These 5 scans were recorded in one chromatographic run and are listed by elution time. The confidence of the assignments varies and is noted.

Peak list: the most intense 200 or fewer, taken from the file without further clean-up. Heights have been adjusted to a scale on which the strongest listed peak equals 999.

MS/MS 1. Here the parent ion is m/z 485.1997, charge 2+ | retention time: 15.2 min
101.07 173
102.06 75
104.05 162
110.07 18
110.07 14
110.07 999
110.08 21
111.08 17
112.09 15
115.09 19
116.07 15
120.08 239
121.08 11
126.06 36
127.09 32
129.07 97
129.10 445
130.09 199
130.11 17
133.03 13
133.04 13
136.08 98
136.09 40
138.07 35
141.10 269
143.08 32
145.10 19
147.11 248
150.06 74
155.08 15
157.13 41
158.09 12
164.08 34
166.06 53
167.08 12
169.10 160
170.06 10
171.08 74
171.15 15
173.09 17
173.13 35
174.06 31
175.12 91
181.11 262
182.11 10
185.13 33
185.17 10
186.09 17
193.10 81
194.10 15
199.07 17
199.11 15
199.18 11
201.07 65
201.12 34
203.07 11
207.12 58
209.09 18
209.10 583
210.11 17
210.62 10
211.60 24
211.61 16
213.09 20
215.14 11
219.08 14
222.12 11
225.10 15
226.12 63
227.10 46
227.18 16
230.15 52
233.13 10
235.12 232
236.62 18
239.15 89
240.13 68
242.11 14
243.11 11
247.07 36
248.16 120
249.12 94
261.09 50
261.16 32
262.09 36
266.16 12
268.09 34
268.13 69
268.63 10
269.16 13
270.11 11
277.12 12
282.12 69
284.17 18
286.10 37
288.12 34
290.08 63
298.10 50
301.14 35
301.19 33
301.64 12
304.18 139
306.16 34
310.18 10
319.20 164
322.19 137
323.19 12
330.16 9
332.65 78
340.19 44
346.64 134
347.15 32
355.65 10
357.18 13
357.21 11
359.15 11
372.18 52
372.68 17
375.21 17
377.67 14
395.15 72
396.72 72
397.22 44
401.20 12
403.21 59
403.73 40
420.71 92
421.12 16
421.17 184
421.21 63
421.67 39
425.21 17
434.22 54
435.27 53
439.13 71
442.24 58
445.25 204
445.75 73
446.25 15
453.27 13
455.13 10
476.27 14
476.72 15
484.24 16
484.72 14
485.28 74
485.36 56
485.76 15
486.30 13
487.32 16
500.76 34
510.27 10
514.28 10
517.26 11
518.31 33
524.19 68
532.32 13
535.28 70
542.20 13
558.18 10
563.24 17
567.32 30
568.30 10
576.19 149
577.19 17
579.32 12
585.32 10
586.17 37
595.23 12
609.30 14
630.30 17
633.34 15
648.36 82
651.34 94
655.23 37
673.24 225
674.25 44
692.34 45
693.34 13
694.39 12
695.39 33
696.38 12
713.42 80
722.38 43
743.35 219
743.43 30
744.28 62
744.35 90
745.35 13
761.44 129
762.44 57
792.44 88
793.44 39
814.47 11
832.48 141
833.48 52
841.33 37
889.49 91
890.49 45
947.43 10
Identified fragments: 110.07 Imm-H, 673.24 y5, 421.17 y7 2+, 101.07 a2, 104.05 Imm-M, 576.19 y4, 129.07 b2, 102.06 Imm-E, 150.06 y1, 395.15 internal-PHC[+57.0215], 439.13 y3, 524.19 internal-PHC[+57.0215]E, 240.13 internal-APA, 226.12 b3, 744.28 y6, 403.21 internal-PAPH, 261.09 y2-H2O, 674.25 y5 isotope, 421.67 y7 2+ isotope, 655.23 y5-H2O, 841.33 y7, 306.16 internal-APH, 111.08 Imm-H isotope, 563.24 internal-PAPHC[+57.0215], 577.19 y4 isotope, 421.12 y3-H2O, 133.04 Imm-C(cam), 558.18 y4-H2O
Top candidate: GAPAPHC[+57.0215]EM (prob. 85%)
Calculated monoisotopic mass: 968.3844 Da

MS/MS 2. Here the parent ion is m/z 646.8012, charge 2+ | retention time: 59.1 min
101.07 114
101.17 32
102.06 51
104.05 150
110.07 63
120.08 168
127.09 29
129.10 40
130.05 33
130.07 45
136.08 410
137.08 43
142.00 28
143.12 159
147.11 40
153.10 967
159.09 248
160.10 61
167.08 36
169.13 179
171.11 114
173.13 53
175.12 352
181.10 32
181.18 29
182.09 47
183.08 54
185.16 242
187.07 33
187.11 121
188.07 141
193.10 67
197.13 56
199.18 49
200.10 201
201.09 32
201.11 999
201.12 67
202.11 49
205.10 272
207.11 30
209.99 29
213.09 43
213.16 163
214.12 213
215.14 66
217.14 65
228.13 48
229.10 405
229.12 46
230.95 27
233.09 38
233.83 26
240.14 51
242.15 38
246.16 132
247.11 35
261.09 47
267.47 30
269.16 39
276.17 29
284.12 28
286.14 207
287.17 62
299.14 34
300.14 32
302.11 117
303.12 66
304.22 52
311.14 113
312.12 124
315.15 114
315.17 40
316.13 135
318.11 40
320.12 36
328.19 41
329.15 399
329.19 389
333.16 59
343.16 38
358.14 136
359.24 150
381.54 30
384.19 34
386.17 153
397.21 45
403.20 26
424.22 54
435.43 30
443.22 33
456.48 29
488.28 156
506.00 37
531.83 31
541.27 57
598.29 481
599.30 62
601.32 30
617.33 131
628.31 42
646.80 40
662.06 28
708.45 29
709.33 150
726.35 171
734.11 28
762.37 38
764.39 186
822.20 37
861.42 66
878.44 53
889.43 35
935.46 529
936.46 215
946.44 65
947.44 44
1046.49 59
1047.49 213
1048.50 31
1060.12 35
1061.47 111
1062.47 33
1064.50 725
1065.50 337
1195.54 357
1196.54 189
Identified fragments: 201.11 a2, 1064.50 y9, 935.46 y8, 229.10 b2, 1195.54 y10, 175.12 y1, 1065.50 y9 isotope, 936.46 y8 isotope, 1196.54 y10 isotope, 764.39 y6, 120.08 Imm-F, 488.28 y4, 104.05 Imm-M, 359.24 y3, 358.14 b3, 246.16 y2, 617.33 y5, 1046.49 y9-H2O, 878.44 y7, 102.06 Imm-E, 202.11 a2 isotope, 318.11 internal-MEG, 646.80 parent 2+, 443.22 internal-EEIA
Top candidate: PMEGNFEEIAR (prob. 99%)
Calculated monoisotopic mass: 1291.5867 Da

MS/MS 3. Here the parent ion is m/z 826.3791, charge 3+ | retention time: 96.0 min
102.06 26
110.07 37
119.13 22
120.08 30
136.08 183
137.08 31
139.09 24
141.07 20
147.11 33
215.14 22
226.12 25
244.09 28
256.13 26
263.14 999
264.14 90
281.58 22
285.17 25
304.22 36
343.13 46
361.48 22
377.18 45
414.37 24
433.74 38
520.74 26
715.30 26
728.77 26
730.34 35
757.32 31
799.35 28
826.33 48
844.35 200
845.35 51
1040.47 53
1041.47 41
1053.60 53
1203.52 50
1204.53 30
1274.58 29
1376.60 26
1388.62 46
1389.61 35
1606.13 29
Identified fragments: no ion series assigned
Top candidate: not identified

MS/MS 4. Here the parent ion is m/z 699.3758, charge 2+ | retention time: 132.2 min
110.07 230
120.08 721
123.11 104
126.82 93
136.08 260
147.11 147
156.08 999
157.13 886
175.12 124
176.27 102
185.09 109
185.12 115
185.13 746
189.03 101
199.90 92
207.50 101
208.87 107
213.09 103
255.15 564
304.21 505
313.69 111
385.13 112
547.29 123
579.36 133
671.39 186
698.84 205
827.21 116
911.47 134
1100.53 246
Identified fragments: 156.08 y1, 157.13 a2, 185.13 b2, 120.08 Imm-F, 255.15 y2, 1100.53 y10, 110.07 Imm-H, 671.39 y6, 911.47 y8-H2O
Top candidate: IALGNEEGLFVVH (prob. 90%)
Calculated monoisotopic mass: 1396.7351 Da

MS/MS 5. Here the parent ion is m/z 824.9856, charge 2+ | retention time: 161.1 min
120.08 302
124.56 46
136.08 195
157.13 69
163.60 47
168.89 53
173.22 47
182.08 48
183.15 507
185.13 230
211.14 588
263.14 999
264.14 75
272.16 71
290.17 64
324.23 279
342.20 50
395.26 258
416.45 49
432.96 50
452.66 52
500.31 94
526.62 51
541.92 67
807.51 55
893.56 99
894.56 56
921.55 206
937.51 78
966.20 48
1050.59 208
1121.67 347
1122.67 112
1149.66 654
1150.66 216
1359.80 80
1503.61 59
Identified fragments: 1149.66 b11, 1121.67 a11, 324.23 internal-PIL, 395.26 internal-PILA, 1150.66 b11 isotope, 1050.59 b10, 1122.67 a11 isotope, 500.31 y5, 1359.80 b13, 272.16 y3-H2O, 290.17 y3, 807.51 b7, 342.20 b3
Top candidate: IDLRPVLGEGVPILAS (prob. 90%)
Calculated monoisotopic mass: 1647.9560 Da

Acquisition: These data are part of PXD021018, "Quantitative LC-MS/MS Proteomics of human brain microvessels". The sample is from Homo sapiens. Label-free quantitative proteomics of microvessels isolated from human brain samples to measure drug-metabolizing enzymes, transporters and other proteins for use in physiologically based pharmacokinetic models. The samples are individual donor brains. The sample: material: brain microvessels; extract: tryptic peptides (FASP). Enzymatic digestion was performed using trypsin. Data were collected with HCD fragmentation on Q Exactive HF.